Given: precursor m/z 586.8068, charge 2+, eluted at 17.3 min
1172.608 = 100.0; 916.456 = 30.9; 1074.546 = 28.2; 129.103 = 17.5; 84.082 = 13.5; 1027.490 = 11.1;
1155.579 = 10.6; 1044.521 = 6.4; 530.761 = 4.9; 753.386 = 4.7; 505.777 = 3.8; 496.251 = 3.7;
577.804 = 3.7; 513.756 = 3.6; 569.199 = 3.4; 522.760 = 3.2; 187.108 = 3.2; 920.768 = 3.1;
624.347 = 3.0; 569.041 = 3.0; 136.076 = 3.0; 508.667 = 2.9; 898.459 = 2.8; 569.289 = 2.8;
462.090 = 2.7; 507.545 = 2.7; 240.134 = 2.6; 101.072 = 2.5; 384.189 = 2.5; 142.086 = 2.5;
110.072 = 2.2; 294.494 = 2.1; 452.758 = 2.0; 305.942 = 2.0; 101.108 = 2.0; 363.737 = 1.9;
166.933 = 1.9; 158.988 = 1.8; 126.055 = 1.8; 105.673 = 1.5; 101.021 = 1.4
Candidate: KQYEKSSRF
Certainty: near certain
Precursor mass error: +0.4 ppm
Intensity explained: 63%
Cleavages seen: 5 of 8
Species: Homo sapiens
Neutral mass: 1171.599 Da
Residues whose order the peaks leave open: S6-F9
Assignments:
imm(K-NH3)	84.08
imm(Q)	101.07
a1	101.11
imm(Y)	136.08
b2-NH3	240.13
y4	496.25
y8-H2O++	513.76
y8++	522.76
prec-H2O++	577.80
y5	624.35
y6	753.39
y7	916.46
y8-NH3	1027.49
y8	1044.52
prec	1172.61

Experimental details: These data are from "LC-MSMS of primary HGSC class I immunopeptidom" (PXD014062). Sample from Homo sapiens. Conditions of this sample: material: ovarian tumor tissue; clinical group: high-grade serous ovarian carcinoma; extract: MHC class I immunoprecipitated peptides (W6/32). Digestion: none; peptides measured without protease treatment. Analysis was carried out on Q Exactive HF.